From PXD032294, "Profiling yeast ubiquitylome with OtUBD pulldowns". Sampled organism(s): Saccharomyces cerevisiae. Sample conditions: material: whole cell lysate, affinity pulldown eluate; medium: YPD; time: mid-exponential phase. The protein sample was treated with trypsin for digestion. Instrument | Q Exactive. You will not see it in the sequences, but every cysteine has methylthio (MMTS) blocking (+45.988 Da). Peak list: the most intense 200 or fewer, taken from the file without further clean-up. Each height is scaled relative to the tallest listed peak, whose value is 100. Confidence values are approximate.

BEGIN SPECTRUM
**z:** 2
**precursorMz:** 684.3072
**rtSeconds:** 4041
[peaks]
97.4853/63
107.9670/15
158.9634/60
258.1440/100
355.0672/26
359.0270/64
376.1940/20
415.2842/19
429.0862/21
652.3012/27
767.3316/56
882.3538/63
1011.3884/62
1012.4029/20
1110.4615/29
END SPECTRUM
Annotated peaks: 258.1440 -> b3; 376.1940 -> y3; 652.3012 -> y5; 767.3316 -> y6; 882.3538 -> y7; 1011.3884 -> y8; 1110.4615 -> y9
Possible peptides:
#1 SGIVEN[Deamidated]DFENRS: 99%
Elemental formula: C56H86N16O24
Theoretical neutral mass: 1366.6001 Da
Precursor error: -0.2 ppm
Observed mass: 1366.600 Da